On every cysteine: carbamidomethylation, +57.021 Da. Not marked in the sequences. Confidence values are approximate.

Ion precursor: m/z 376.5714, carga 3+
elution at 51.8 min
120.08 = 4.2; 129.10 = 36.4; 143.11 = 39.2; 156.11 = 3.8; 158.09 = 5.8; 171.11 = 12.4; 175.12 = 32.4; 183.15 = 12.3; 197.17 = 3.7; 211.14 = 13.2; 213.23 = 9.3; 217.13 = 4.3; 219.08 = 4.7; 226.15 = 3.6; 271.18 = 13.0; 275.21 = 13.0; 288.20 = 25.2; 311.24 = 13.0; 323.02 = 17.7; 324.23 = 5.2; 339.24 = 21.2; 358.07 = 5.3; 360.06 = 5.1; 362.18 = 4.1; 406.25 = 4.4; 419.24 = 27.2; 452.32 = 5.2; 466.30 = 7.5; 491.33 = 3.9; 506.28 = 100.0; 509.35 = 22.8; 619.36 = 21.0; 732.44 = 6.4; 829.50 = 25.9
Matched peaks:
- 158.09: y1-NH3
- 171.11: b2
- 175.12: y1
- 183.15: int PL-CO
- 211.14: int PL
- 219.08: int SM
- 226.15: int KP
- 271.18: y2-NH3
- 288.20: y2
- 324.23: int PLL
- 339.24: int KPL
- 406.25: y7-H2O^2
- 419.24: y3
- 452.32: int KPLL
- 491.33: b5-H2O
- 506.28: y4
- 509.35: b5
- 619.36: y5
- 732.44: y6
- 829.50: y7
Putative peptide: AVKPLLSMLR 99%
PTMs: none; Elemental formula: C51H94N14O12S; Calculated monoisotopic mass: 1126.6896 Da; Precursor error: +2.4 ppm; Bonds covered: 8 of 9; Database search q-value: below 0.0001; Taxon: Brucella abortus; Neutral mass: 1126.692 Da; Stretches of unproven order: A1-V2

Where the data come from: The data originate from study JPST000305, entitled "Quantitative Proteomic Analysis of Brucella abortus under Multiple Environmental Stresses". Species: Brucella abortus. Experimental condition: strain: 104-M; material: cells. The digesting enzyme was trypsin. MS/MS acquired on Q Exactive.